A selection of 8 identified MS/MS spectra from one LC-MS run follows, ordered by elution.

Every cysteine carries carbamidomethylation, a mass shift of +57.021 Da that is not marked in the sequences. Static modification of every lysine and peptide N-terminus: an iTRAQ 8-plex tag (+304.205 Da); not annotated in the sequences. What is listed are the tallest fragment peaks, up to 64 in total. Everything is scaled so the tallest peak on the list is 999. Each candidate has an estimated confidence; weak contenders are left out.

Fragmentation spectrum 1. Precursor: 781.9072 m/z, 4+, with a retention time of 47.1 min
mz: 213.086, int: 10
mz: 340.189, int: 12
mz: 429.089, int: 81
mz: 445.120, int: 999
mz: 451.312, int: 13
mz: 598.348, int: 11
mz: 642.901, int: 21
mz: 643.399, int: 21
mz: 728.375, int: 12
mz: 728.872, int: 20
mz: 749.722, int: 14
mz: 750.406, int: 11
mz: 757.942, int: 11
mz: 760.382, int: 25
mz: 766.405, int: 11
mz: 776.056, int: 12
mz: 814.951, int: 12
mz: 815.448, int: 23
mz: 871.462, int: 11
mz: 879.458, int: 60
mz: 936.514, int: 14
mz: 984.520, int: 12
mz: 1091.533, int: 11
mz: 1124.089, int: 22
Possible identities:
- NIM[+15.9949]AEPDYIEDDNPELIRPQK 90%
Peak identities: 451.312 -> y1; 642.901 -> y8++; 643.399 -> y8++ isotope; 750.406 -> b4; 814.951 -> y11++; 815.448 -> b5-CH4SO; 879.458 -> b5; 1091.533 -> b7

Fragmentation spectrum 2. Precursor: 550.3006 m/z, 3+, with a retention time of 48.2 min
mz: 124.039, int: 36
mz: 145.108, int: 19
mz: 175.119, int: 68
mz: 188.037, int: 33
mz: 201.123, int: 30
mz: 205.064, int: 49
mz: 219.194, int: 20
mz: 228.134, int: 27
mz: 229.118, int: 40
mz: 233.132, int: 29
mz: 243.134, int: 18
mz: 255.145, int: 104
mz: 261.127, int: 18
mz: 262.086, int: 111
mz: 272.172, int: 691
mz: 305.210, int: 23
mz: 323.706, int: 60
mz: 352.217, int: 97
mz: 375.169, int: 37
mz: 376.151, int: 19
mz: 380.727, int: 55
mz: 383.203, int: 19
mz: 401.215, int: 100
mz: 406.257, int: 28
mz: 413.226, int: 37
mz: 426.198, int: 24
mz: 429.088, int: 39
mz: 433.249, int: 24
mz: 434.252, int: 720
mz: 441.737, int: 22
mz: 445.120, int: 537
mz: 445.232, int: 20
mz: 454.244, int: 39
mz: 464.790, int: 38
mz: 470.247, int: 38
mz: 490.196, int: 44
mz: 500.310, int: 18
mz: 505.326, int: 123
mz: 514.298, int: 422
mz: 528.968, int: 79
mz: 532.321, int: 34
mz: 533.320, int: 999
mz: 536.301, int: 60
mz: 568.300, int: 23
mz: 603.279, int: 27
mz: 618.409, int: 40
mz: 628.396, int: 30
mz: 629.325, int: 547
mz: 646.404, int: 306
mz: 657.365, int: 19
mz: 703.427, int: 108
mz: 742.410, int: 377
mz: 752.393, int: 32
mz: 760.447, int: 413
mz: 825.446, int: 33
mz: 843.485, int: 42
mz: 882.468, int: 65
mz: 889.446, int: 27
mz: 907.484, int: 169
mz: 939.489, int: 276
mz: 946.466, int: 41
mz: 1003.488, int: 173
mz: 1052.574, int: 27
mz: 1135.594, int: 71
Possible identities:
- EVIGGM[+15.9949]LDLEPR 99%
Peak identities: 175.119 -> y1; 201.123 -> int LD-CO; 205.064 -> int GM[+15.9949]; 228.134 -> int IGG; 229.118 -> int LD; 233.132 -> int M[+15.9949]L-CO; 243.134 -> int LE; 255.145 -> y2-NH3; 261.127 -> int M[+15.9949]L; 262.086 -> int GGM[+15.9949]; 272.172 -> y2; 305.210 -> intact tag; 375.169 -> int IGGM[+15.9949]; 376.151 -> int M[+15.9949]LD; 383.203 -> y3-H2O; 401.215 -> y3; 406.257 -> a1; 434.252 -> b1; 505.326 -> a2; 514.298 -> y4; 528.968 -> prec-CH4SO+++; 533.320 -> b2; 618.409 -> a3; 628.396 -> b3-H2O; 629.325 -> y5; 646.404 -> b3; 703.427 -> b4; 742.410 -> y6; 760.447 -> b5; 825.446 -> y7-CH4SO; 843.485 -> b6-CH4SO; 882.468 -> y8-CH4SO; 889.446 -> y7; 907.484 -> b6; 939.489 -> y9-CH4SO; 946.466 -> y8; 1003.488 -> y9; 1052.574 -> y10-CH4SO; 1135.594 -> b8

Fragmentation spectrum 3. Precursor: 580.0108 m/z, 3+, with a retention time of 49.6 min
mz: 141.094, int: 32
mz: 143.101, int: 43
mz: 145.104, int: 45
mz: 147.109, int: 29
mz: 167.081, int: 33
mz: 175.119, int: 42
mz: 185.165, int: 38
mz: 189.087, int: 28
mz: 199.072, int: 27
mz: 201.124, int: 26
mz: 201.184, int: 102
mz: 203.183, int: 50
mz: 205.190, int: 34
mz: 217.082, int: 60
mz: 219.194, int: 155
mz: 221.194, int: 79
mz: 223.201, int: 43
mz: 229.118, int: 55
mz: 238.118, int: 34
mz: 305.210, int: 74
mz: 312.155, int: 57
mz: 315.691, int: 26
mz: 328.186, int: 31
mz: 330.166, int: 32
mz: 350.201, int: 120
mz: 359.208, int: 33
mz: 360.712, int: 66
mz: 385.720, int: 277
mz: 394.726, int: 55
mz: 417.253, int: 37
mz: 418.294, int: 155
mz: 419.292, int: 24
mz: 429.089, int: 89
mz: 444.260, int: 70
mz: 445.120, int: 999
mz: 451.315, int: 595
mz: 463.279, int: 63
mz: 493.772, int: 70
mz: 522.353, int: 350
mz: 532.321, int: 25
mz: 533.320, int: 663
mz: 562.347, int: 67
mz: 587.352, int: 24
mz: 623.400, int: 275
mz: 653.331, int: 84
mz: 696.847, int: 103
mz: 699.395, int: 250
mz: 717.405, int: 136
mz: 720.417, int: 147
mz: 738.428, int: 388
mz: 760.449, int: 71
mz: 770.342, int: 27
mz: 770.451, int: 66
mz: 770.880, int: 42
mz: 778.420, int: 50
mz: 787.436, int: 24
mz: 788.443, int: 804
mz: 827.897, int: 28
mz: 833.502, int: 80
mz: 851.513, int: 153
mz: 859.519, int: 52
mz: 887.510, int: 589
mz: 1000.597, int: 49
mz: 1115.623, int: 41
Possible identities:
- LDPSAVLDTAK 99%
Peak identities: 189.087 -> int DT-CO; 199.072 -> int DT-H2O; 201.124 -> int LD-CO; 217.082 -> int DT; 229.118 -> int LD; 305.210 -> intact tag; 312.155 -> int LDT-H2O; 328.186 -> int VLD; 330.166 -> int LDT; 360.712 -> y4-H2O++; 417.253 -> y5-H2O++; 418.294 -> b1; 419.292 -> b1 isotope; 451.315 -> y1; 522.353 -> y2; 533.320 -> b2; 623.400 -> y3; 699.395 -> b4-H2O; 717.405 -> b4; 720.417 -> y4-H2O; 738.428 -> y4; 760.449 -> a5; 788.443 -> b5; 833.502 -> y5-H2O; 851.513 -> y5; 859.519 -> a6; 887.510 -> b6; 1000.597 -> b7; 1115.623 -> b8

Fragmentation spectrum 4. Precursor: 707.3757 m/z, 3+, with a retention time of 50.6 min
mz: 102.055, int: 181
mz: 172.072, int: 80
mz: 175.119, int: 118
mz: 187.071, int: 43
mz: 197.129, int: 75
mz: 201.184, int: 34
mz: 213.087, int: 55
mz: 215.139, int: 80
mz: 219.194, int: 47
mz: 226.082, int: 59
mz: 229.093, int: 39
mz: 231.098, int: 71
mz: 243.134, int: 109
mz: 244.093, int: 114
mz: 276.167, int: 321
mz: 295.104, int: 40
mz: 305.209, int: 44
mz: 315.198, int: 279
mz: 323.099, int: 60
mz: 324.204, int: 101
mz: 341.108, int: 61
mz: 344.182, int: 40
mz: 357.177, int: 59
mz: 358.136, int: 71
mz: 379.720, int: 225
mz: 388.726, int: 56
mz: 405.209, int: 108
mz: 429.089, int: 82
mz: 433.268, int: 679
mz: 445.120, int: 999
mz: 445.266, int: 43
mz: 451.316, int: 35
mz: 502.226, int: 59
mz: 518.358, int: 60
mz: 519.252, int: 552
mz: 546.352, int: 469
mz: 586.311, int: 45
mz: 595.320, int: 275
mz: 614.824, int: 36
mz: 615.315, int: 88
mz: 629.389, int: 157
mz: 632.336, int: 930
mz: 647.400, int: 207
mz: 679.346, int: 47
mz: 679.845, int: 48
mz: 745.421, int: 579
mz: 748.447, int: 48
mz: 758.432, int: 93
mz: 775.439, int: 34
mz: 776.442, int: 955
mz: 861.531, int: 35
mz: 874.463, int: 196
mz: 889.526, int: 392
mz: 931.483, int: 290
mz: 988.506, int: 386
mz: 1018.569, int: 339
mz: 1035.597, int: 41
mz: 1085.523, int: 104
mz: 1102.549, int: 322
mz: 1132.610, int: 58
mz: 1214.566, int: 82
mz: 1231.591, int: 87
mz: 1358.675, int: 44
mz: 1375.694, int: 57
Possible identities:
- QITELENGGEILNETR 99%
Peak identities: 102.055 -> imm E; 172.072 -> int NG; 175.119 -> y1; 187.071 -> int GE; 197.129 -> int IT-H2O; 213.087 -> int TE-H2O; 215.139 -> int IT; 226.082 -> int EN-H2O; 229.093 -> int NGG; 231.098 -> int TE; 243.134 -> int EL; 244.093 -> int EN; 276.167 -> y2; 305.209 -> intact tag; 344.182 -> int ITE; 357.177 -> int LEN; 358.136 -> int ENGG; 405.209 -> y3; 433.268 -> b1; 502.226 -> y4-NH3; 518.358 -> a2; 519.252 -> y4; 546.352 -> b2; 615.315 -> y5-NH3; 629.389 -> b3-H2O; 632.336 -> y5; 647.400 -> b3; 745.421 -> y6; 748.447 -> a4; 758.432 -> b4-H2O; 776.442 -> b4; 861.531 -> a5; 874.463 -> y7; 889.526 -> b5; 931.483 -> y8; 988.506 -> y9; 1018.569 -> b6; 1085.523 -> y10-NH3; 1102.549 -> y10; 1132.610 -> b7; 1214.566 -> y11-NH3; 1231.591 -> y11; 1358.675 -> b10-NH3; 1375.694 -> b10

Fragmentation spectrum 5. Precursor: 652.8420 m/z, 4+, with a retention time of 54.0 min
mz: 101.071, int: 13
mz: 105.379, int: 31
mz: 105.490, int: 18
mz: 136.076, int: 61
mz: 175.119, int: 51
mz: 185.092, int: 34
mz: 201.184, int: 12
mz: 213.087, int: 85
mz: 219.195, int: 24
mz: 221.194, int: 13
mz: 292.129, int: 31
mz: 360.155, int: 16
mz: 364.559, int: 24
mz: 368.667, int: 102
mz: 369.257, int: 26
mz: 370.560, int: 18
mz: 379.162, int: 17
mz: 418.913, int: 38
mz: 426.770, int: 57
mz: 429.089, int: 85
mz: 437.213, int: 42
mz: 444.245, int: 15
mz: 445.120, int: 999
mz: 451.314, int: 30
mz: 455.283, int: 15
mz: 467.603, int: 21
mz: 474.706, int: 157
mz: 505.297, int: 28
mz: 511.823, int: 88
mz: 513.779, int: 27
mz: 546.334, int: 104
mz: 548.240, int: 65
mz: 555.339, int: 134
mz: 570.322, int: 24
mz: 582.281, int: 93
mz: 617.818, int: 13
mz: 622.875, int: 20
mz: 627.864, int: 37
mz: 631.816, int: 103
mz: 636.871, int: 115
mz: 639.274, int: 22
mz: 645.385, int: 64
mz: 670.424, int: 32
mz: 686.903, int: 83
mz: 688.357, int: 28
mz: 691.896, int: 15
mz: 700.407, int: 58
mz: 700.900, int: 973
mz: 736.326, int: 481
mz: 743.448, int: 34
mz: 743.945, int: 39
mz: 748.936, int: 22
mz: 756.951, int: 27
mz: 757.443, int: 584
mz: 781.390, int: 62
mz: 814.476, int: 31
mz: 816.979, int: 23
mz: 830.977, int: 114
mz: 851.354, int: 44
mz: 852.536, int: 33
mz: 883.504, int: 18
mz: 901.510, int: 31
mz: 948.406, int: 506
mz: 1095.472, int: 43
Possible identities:
- KDGLSYQIFPDPSDFDR 99%
Peak identities: 101.071 -> imm Q; 136.076 -> imm Y; 175.119 -> y1; 185.092 -> int PS; 213.087 -> int PD; 292.129 -> int YQ; 360.155 -> y6-NH3++; 368.667 -> y6++; 369.257 -> b1++; 379.162 -> int SYQ; 426.770 -> b2++; 437.213 -> y3; 455.283 -> b3++; 474.706 -> y8++; 511.823 -> b4++; 546.334 -> b5-H2O++; 548.240 -> y9++; 555.339 -> b5++; 627.864 -> b6-H2O++; 636.871 -> b6++; 639.274 -> y5; 691.896 -> b7-H2O++; 700.900 -> b7++; 736.326 -> y6; 748.936 -> b8-NH3++; 757.443 -> b8++; 830.977 -> b9++; 851.354 -> y7; 852.536 -> b2; 948.406 -> y8; 1095.472 -> y9

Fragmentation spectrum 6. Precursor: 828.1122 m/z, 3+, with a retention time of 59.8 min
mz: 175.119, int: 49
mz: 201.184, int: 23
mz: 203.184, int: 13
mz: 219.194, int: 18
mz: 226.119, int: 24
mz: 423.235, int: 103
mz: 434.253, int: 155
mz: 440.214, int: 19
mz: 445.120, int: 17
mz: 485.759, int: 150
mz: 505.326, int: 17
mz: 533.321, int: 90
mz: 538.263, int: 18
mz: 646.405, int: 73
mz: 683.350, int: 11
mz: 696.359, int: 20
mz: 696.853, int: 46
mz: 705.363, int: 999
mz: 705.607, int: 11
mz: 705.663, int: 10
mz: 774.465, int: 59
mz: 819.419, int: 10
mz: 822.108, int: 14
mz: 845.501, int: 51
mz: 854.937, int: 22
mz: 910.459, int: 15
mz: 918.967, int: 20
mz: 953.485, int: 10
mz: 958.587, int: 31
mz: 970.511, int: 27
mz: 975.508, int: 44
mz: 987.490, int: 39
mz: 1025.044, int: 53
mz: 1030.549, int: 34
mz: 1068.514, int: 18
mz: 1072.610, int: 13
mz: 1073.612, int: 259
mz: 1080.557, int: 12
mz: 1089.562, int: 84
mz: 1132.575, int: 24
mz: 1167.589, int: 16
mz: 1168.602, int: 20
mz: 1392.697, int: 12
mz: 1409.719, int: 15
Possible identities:
- EVLQALDPQVDYLRDFTR 99%
Peak identities: 175.119 -> y1; 226.119 -> int PQ; 423.235 -> y3; 434.253 -> b1; 440.214 -> int DPQV; 485.759 -> y7++; 505.326 -> a2; 533.321 -> b2; 538.263 -> y4; 646.405 -> b3; 696.359 -> y11-H2O++; 696.853 -> y11-NH3++; 705.363 -> y11++; 774.465 -> b4; 819.419 -> y13++; 822.108 -> prec-H2O+++; 845.501 -> b5; 854.937 -> y14++; 910.459 -> y15-NH3++; 918.967 -> y15++; 953.485 -> y7-NH3; 958.587 -> b6; 970.511 -> y7; 975.508 -> y16++; 1025.044 -> y17++; 1030.549 -> b15++; 1068.514 -> y8-NH3; 1073.612 -> b7; 1167.589 -> y9-NH3; 1168.602 -> y9-NH3 isotope; 1392.697 -> y11-NH3; 1409.719 -> y11

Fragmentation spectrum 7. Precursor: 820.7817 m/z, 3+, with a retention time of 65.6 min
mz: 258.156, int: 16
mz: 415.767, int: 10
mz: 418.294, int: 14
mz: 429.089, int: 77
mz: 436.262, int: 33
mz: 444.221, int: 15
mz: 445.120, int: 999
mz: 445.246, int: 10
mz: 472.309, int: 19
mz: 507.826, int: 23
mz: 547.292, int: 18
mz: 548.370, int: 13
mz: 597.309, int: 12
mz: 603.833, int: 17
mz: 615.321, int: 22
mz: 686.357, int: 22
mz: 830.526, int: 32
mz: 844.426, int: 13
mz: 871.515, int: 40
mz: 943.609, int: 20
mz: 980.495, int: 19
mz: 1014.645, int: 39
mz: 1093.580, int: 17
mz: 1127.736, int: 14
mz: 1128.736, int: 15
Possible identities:
- LLGLELALSSDAESAAGGPAGTR 90%
Peak identities: 258.156 -> y2-H2O; 418.294 -> b1; 597.309 -> y7-H2O; 615.321 -> y7; 686.357 -> y8; 830.526 -> b5; 844.426 -> y10; 943.609 -> b6; 1014.645 -> b7; 1127.736 -> b8; 1128.736 -> b8 isotope

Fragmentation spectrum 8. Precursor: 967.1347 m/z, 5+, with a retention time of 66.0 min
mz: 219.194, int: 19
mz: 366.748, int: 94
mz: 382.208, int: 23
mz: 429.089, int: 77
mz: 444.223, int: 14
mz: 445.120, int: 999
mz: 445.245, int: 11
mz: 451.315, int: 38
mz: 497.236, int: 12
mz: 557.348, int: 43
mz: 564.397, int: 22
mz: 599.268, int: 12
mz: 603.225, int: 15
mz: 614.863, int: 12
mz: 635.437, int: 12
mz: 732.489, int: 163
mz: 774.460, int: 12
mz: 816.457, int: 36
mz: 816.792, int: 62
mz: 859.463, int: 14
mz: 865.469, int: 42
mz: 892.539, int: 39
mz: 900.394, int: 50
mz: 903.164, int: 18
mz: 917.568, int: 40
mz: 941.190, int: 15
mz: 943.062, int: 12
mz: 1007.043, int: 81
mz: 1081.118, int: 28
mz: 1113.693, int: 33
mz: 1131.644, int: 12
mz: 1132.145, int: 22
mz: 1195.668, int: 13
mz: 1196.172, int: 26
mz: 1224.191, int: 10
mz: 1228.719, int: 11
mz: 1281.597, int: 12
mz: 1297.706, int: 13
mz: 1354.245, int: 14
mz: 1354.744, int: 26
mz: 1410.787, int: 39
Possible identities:
- EAVGIYISTLKTEFTQGM[+15.9949]ILPTVNGESVDPVGQPALK 90%
Peak identities: 366.748 -> y4++; 382.208 -> int PVGQ; 451.315 -> y1; 557.348 -> y8++; 564.397 -> y2; 614.863 -> y9++; 635.437 -> y3; 732.489 -> y4; 774.460 -> b5; 892.539 -> b11++; 917.568 -> y6; 943.062 -> b12++; 1081.118 -> b14++; 1113.693 -> y8; 1131.644 -> b15++; 1132.145 -> b15++ isotope; 1195.668 -> b16++; 1196.172 -> b16++ isotope; 1224.191 -> b17++; 1228.719 -> y9; 1297.706 -> b18++; 1354.245 -> b19++; 1354.744 -> b19++ isotope; 1410.787 -> b20++

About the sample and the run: Species of origin: Rattus rattus. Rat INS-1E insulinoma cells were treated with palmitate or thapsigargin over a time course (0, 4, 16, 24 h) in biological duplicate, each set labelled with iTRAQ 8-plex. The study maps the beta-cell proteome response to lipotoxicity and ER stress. Recorded for this sample: material: INS-1E insulinoma cells; strain: INS-1E. Proteolysis: trypsin. The instrument was LTQ Orbitrap Velos, and the fragmentation method was HCD.